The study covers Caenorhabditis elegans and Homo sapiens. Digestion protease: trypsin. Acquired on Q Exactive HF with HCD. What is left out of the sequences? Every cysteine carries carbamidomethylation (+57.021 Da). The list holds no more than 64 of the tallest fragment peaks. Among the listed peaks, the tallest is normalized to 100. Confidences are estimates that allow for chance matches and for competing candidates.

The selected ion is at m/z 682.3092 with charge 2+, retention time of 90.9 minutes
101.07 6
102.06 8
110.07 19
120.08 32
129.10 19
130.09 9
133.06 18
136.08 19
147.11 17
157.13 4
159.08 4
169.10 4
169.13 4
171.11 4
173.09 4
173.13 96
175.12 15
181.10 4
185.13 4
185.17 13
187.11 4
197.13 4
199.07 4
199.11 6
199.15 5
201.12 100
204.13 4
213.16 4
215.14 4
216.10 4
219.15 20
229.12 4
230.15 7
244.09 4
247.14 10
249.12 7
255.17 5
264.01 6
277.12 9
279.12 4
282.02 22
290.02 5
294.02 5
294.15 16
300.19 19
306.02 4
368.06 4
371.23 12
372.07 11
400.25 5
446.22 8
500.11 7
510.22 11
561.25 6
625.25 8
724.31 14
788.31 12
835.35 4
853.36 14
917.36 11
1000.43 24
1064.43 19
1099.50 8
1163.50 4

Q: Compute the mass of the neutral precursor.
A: 1362.604 Da = 2 × (m/z − 1.00728).

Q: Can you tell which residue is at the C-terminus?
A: Lysine (K)

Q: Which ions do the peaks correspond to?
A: 102.06 [immonium E]; 120.08 [immonium F]; 129.10 [y1-H2O]; 130.09 [y1-NH3]; 136.08 [immonium Y]; 147.11 [y1]; 173.13 [a2]; 185.17 [int. LV-CO]; 201.12 [b2]; 213.16 [int. LV]; 219.15 [int. VF-CO]; 230.15 [y2-CH4SO]; 247.14 [int. VF]; 277.12 [y2-NH3]; 294.15 [y2]; 300.19 [b3]; 446.22 [y4-CH4SO]; 510.22 [y4]; 561.25 [y5-CH4SO]; 625.25 [y5]; 724.31 [y6-CH4SO]; 788.31 [y6]; 853.36 [y7-CH4SO]; 917.36 [y7]; 1000.43 [y8-CH4SO]; 1064.43 [y8]; 1099.50 [y9-CH4SO]; 1163.50 [y9]

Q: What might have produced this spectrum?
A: SLVFEYDSEM[Oxidation]K
Match confidence: 0.99

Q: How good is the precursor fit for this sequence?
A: Error in ppm: +1.8 (calculated m/z 682.3079).

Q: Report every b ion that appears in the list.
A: b2 and b3.